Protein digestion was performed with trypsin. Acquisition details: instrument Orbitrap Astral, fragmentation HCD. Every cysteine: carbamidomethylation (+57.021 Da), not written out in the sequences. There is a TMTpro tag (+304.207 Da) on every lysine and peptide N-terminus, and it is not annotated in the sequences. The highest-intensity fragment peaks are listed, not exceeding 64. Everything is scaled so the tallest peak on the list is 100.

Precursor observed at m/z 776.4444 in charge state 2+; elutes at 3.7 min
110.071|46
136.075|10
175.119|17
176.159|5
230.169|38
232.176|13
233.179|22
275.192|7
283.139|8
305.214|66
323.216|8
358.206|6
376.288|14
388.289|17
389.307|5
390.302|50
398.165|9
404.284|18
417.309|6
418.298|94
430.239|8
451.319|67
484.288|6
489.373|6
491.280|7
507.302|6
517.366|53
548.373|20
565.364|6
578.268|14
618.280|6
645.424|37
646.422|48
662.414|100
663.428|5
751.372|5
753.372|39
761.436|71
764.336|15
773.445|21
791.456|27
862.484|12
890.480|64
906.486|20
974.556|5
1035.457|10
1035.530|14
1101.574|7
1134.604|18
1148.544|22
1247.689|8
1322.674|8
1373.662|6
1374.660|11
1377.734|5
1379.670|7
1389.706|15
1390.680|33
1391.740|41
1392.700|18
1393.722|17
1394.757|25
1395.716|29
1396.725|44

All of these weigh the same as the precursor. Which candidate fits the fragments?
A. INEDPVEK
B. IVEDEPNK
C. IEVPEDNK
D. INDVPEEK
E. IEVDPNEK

Candidate B. Ion matches (b and y): 4 for A, 12 for B, 7 for C, 4 for D and 8 for E.

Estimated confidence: high
Explained peaks:
662.414: y3
418.298: b1
761.436: b4
451.319: y1
305.214: whole tag
890.480: b5
517.366: b2
390.302: a1
791.456: y4
773.445: y4-H2O
906.486: y5
1134.604: y7
1035.530: y6
862.484: a5
1101.574: b7
489.373: a2
565.364: y2